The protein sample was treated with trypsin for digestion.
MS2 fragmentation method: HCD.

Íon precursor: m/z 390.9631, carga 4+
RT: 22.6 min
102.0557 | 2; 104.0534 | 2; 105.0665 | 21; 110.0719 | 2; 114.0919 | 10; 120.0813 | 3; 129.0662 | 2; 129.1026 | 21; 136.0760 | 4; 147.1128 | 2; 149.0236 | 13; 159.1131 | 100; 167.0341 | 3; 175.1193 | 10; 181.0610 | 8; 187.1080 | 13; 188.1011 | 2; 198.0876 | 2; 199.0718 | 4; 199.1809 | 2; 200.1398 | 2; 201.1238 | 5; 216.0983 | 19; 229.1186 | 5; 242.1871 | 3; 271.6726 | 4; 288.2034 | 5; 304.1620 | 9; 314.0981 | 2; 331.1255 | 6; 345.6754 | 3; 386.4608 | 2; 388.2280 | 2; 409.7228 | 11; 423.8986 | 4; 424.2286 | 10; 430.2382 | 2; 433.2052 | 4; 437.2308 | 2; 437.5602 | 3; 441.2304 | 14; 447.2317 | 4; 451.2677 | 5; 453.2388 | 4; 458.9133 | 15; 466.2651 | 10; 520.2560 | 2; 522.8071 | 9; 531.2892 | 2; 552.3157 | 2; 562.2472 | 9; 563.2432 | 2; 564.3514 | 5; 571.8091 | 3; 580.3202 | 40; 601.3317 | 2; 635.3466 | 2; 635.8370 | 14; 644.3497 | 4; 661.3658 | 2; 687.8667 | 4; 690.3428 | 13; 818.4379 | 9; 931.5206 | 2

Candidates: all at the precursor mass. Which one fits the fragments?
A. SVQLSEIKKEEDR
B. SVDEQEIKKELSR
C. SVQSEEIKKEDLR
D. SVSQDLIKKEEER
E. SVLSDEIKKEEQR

D fits best. Series b and y, matched ions: 4 for A, 4 for B, 6 for C, 16 for D and 4 for E.

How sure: confident
Explained peaks: imm. E 102.0557, a2 159.1131, y1 175.1193, b2 187.1080, internal-SQ-H2O 198.0876, internal-DL-CO 201.1238, internal-SQ 216.0983, internal-DL 229.1186, internal-IK 242.1871, y2 304.1620, internal-SQD 331.1255, y5++ 345.6754, parent-H2O++++ 386.4608, y6++ 409.7228, y3 433.2052, y11+++ 458.9133, y7++ 466.2651, y8++ 522.8071, y4 562.2472, y9-NH3++ 571.8091, y9++ 580.3202, y10-H2O++ 635.3466, y10-NH3++ 635.8370, y10++ 644.3497, y11++ 687.8667, y5 690.3428, y6 818.4379, y7 931.5206